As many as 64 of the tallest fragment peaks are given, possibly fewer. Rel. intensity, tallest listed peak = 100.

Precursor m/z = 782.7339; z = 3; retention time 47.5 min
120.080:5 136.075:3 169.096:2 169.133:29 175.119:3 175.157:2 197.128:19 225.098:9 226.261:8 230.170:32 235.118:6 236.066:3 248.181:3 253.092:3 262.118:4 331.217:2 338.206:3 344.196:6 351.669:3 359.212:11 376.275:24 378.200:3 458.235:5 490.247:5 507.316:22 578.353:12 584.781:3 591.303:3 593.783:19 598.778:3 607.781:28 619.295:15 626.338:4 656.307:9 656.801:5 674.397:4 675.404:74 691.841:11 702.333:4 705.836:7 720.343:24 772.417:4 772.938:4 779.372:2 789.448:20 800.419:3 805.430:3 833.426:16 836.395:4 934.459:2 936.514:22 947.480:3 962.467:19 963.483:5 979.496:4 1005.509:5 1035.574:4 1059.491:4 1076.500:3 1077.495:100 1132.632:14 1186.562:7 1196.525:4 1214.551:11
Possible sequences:
* (tmt)-EMETLEDHPVFNPAMK(tmt), almost certain, 99%
Mods: a TMT 6/10/11-plex tag on the N-terminus and a TMT 6/10/11-plex tag on K16
Molecular formula: C98[13C]8H166N22[15N]2O31S2
Theoretical neutral mass: 2345.1801 Da
Precursor error: -0.1 ppm
Explained intensity: 85%
Bond coverage: 15 of 15
Neutral mass: 2345.180 Da
Ions assigned:
  1077.50 b7
  675.40 y4
  230.17 cleaved tag
  169.13 PV-CO internal
  607.78 b8^2
  720.34 b4
  376.28 y1
  507.32 y2
  936.51 y6
  789.45 y5
  197.13 PV internal
  962.47 b6
  833.43 b5
  619.30 b3
  1132.63 y8
  578.35 y3
  1214.55 b8
  359.21 b1
  656.31 b9^2
  225.10 DH-CO internal
  705.84 b10^2
  1186.56 a8
  235.12 HP internal
  344.20 PVF internal
  458.24 PVFN internal
  490.25 b2
  120.08 immonium F
  1035.57 y7
  1059.49 b7-H2O
  702.33 b4-H2O
  262.12 FN internal
  772.42 y5-NH3
  836.40 b12^2
  805.43 a5
  338.21 y4^2
  591.30 a3
  253.09 DH internal
  598.78 b8-H2O^2
  331.22 a1
  779.37 b11^2
  169.10 PA internal

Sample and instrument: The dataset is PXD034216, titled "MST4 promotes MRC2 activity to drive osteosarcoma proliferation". Sample species: Homo sapiens. Sample details: strain: SaOS-2; material: osteosarcoma cells; tmt mix: MST4 overexpression and empty vector control, three replicates each. For digestion, trypsin was used. The peptide ions were fragmented by HCD; the mass spectrometer was Orbitrap Fusion.